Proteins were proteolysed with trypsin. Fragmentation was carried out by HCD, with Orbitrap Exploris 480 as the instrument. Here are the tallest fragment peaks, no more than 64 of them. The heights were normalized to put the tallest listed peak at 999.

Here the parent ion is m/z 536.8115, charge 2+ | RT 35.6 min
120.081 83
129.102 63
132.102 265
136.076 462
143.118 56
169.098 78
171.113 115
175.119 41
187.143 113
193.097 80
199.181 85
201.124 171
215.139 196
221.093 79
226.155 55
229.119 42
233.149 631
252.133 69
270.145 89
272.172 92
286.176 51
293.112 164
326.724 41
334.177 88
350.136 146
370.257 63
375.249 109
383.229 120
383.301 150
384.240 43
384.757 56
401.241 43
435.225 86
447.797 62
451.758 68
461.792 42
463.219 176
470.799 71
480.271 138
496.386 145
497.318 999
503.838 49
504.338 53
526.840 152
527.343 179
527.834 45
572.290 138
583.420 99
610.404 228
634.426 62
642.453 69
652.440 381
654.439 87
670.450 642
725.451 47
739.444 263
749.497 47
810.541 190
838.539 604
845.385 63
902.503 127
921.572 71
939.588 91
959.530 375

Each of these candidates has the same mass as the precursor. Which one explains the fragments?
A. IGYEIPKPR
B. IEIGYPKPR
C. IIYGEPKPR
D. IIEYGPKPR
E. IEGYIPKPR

IGYEIPKPR, option A. The matched b and y ions number 12 for A, 5 for B, 5 for C, 5 for D and 7 for E.

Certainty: near certain
Ion assignments: 497.32 (y4), 136.08 (Y immonium), 959.53 (y8), 739.44 (y6), 610.40 (y5), 463.22 (b4), 350.14 (int. GYE), 480.27 (y8^2+), 902.50 (y7), 171.11 (b2), 272.17 (y2), 334.18 (b3), 435.23 (a4), 451.76 (y7^2+), 143.12 (a2), 175.12 (y1)